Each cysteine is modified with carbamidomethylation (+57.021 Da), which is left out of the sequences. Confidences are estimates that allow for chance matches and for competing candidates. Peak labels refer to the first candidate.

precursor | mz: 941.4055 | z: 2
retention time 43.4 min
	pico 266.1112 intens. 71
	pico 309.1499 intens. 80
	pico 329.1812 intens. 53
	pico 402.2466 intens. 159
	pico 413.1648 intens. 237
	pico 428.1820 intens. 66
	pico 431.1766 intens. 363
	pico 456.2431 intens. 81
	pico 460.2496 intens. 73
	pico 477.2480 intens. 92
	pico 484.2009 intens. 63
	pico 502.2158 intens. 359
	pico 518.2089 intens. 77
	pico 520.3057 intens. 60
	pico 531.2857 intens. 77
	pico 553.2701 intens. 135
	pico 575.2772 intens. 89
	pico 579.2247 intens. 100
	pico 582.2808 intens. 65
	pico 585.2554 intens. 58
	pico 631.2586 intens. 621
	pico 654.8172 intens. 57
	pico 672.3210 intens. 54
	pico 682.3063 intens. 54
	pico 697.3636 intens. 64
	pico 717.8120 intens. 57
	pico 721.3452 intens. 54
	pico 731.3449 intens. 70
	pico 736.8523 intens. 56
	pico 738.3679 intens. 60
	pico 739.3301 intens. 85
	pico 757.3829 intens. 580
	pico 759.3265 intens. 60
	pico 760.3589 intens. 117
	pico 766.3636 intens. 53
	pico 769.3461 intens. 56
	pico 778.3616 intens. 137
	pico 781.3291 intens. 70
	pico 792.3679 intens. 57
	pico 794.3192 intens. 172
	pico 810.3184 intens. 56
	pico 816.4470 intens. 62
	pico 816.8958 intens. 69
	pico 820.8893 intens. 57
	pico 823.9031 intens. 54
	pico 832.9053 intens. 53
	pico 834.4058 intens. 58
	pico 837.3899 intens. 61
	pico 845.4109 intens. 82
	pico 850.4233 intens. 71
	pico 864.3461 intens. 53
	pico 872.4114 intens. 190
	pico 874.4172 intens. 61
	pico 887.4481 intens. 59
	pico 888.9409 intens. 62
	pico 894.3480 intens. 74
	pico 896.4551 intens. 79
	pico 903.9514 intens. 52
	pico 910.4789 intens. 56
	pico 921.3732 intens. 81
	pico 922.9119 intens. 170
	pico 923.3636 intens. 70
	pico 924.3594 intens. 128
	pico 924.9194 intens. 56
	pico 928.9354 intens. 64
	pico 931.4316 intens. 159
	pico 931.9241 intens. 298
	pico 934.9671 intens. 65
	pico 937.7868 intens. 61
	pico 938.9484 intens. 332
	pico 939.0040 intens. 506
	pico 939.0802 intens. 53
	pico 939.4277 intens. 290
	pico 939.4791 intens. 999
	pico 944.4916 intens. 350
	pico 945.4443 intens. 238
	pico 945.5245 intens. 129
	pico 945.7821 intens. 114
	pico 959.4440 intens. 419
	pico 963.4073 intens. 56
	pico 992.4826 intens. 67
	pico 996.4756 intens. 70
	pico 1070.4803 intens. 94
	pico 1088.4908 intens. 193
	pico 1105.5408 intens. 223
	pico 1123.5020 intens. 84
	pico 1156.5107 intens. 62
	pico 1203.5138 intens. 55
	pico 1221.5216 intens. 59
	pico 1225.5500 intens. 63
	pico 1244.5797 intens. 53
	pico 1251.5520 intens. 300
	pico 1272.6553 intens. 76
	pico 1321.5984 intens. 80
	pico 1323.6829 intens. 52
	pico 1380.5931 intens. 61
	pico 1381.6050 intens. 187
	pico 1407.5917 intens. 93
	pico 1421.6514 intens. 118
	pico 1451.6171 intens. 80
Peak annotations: 402.2466 [y3+], 531.2857 [y4+], 757.3829 [y6+], 872.4114 [y7+], 959.4440 [y8+], 1088.4908 [y9+], 1251.5520 [y10+], 1380.5931 [y11+], 1451.6171 [y12+], 431.1766 [b4+], 502.2158 [b5+], 631.2586 [b6+], 794.3192 [b7+], 923.3636 [b8+], 1070.4803 [y9-H2O+], 717.8120 [y12-NH3++], 413.1648 [b4-H2O+], 484.2009 [b5-H2O+]
Peptide matches:
1) [+42.0106]-ATSEAEYESDPEELNR, probability 99%
Precursor mass error: +2.8 ppm | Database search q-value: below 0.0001 | Neutral mass: 1880.796 Da | Stretches of unproven order: A1-E4, P11-E12, L14-R16

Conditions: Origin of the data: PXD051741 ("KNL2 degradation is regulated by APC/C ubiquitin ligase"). Sampled organism(s): Arabidopsis thaliana. Conditions of this sample: extract: IgG bead affinity purification, in-gel tryptic digest. Protein digestion was performed with trypsin. The instrument in this experiment was maXis.